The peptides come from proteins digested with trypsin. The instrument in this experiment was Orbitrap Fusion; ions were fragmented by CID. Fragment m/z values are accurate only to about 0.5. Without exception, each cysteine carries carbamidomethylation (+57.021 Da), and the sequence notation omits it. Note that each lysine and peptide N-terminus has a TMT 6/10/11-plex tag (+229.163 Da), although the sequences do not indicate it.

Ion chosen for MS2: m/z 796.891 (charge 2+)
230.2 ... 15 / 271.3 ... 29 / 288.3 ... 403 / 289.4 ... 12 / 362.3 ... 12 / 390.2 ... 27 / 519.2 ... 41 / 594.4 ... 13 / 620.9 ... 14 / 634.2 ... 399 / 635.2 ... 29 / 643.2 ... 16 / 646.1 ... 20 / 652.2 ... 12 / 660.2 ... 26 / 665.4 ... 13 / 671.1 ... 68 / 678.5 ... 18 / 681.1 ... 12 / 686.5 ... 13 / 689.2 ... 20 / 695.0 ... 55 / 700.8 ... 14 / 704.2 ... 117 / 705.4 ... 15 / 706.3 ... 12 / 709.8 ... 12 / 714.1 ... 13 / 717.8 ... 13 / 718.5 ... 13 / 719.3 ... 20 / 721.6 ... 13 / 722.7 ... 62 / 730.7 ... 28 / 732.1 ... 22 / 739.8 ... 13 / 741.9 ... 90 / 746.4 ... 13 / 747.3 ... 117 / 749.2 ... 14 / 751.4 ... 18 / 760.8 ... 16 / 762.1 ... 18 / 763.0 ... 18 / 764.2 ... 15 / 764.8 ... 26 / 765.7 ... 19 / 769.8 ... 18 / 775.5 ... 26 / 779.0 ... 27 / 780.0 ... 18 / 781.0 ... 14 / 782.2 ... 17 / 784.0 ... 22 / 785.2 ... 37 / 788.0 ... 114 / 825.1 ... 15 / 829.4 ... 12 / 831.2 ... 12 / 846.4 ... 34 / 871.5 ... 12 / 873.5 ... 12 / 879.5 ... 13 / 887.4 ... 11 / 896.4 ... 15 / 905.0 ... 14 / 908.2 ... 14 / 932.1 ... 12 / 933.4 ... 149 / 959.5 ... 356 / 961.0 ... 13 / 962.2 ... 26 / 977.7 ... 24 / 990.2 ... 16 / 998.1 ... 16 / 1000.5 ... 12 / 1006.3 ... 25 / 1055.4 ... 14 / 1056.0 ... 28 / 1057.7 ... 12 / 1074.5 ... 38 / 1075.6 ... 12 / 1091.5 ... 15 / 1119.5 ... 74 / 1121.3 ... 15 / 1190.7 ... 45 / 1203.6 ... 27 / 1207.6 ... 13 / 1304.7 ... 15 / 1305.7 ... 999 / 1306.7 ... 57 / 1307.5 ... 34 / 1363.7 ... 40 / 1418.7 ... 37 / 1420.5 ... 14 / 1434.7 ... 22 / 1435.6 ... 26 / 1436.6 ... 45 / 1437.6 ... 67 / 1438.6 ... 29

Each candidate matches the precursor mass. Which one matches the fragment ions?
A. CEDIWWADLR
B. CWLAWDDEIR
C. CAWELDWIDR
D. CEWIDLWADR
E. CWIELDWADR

A = CEDIWWADLR. Ion types: b and y; matched: 15 for A, 7 for B, 5 for C, 9 for D and 5 for E.

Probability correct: 99%
Identified fragments:
ion	m/z
y2-NH3	271.3
y2	288.3
b1	390.2
b2	519.2
b3	634.2
b3 iso1	635.2
y5	660.2
a4	719.3
b4	747.3
precursor-H2O++	788.0
y6	846.4
b5	933.4
y7	959.5
y8	1074.5
y8 iso1	1075.6
b6	1119.5
b7	1190.7
y9	1203.6
b8	1305.7
b8 iso1	1306.7
b9	1418.7